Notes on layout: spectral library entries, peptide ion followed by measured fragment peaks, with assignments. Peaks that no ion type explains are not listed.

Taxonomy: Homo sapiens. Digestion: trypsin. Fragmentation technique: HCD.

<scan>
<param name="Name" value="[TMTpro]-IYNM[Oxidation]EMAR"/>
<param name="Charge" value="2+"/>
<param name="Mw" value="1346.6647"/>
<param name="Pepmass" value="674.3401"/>
<peak_mz>112.087 136.076 158.092 175.119 229.130 246.157 305.215 360.170 377.197 390.305 418.300 488.229 506.240 553.368 581.363 589.278 642.341 667.412 695.406 703.318 778.445 866.382 907.485 971.477 1156.543 1157.542</peak_mz>
<I>594 410 1003 4814 642 501 1833 420 1746 1248 2021 342 853 386 1061 496 10000 895 1656 482 744 1932 1566 420 465 473</I>
<ann>"Imm-R-NH3" "Imm-Y" "y1-NH3" "y1" "y2-NH3" "y2" "tag ion" "y3-NH3" "y3" "a1" "b1" "y4-H2O" "y4" "a2" "b2" "y5-CH4SO" "precursor-CH4SO++" "a3" "b3" "y6-CH4SO" "b4-CH4SO" "y7-CH4SO" "b5-CH4SO" "b5" "b7-NH3" "b7-NH3 13C"</ann>
</scan>
Reliability: 99%

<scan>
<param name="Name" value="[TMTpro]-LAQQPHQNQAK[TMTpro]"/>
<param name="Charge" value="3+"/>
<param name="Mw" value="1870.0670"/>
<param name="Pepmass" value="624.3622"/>
<peak_mz>110.071 200.103 207.124 235.119 243.109 257.125 266.125 305.216 363.178 371.168 390.303 418.299 451.320 477.222 489.336 490.286 515.292 522.357 554.313 555.308 563.817 589.400 605.279 611.336 617.395 618.688 619.337 632.404 633.390 650.416 675.366 676.316 717.458 728.429 745.453 747.434 764.458 875.487 892.519 979.567 1029.578 1109.611 1126.631</peak_mz>
<I>2030 745 3801 3328 509 348 527 1840 1058 285 884 3828 3533 456 4043 1581 851 3342 1173 349 1199 848 484 1016 5664 622 475 334 901 1534 773 494 1663 531 10000 670 3257 1235 1920 703 766 463 1113</I>
<ann>"Imm-H" "int(AQ)" "int(PH-CO)" "int(PH)" "int(QN)" "int(QQ)" "int(HQ)" "tag ion" "int(QPH)" "int(QNQ)" "a1" "b1" "y1" "int(PHQN)" "b2" "b6++" "y6++" "y2" "b7++" "y7-NH3++" "y7++" "a3" "int(PHQNQ)" "b8++" "b3" "precursor-NH3+++" "y8-NH3++" "y3-H2O" "y3-NH3" "y3" "b9++" "int(PHQNQA)" "a4" "b4-NH3" "b4" "y4-NH3" "y4" "y5-NH3" "y5" "b6" "y6" "y7-NH3" "y7"</ann>
</scan>
Reliability: 99%

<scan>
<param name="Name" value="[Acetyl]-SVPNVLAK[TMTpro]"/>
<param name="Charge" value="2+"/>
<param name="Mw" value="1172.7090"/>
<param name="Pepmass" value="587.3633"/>
<peak_mz>201.123 211.107 229.118 305.216 311.171 327.203 424.256 440.214 451.321 473.307 522.358 539.281 617.431 635.442 734.510 848.554 945.603</peak_mz>
<I>250 574 224 986 7385 201 686 343 5559 236 10000 408 211 7670 1973 996 394</I>
<ann>"a2" "b2-H2O" "b2" "tag ion" "int(VPN)" "int(NVL)" "int(PNVL)" "b4" "y1" "y6++" "y2" "b5" "y3-H2O" "y3" "y4" "y5" "y6"</ann>
</scan>
Reliability: 99%

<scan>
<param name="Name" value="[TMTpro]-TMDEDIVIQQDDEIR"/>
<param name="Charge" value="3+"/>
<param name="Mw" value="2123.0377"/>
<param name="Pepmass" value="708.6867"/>
<peak_mz>157.109 158.092 175.119 185.165 213.161 217.081 227.066 242.150 245.076 271.176 288.203 342.092 360.103 399.235 406.263 417.245 443.205 488.164 532.271 537.303 647.299 652.330 757.347 758.336 775.356 781.369 878.388 885.402 886.390 896.398 903.413 999.477 1009.483 1016.498 1017.502 1108.548 1115.571</peak_mz>
<I>135 333 1986 725 196 174 323 500 823 239 1646 251 668 261 989 1136 552 131 1242 1323 1285 2178 334 384 1653 865 208 589 1343 10000 2600 167 2180 2310 2673 737 592</I>
<ann>"y1-H2O" "y1-NH3" "y1" "int(IV-CO)" "int(IV)" "int(DE-CO)" "int(DE-H2O)" "int(IQ)" "int(DE)" "y2-NH3" "y2" "int(DED-H2O)" "int(DED)" "y3-H2O" "b1" "y3" "y7-H2O++" "int(QDDE)" "y4" "b2" "y5" "b3" "y6-H2O" "y6-NH3" "y6" "b4" "b5-H2O" "y7-H2O" "y7-NH3" "b5" "y7" "y8-NH3" "b6" "y8" "y8 13C" "b7" "y9"</ann>
</scan>
Reliability: 99%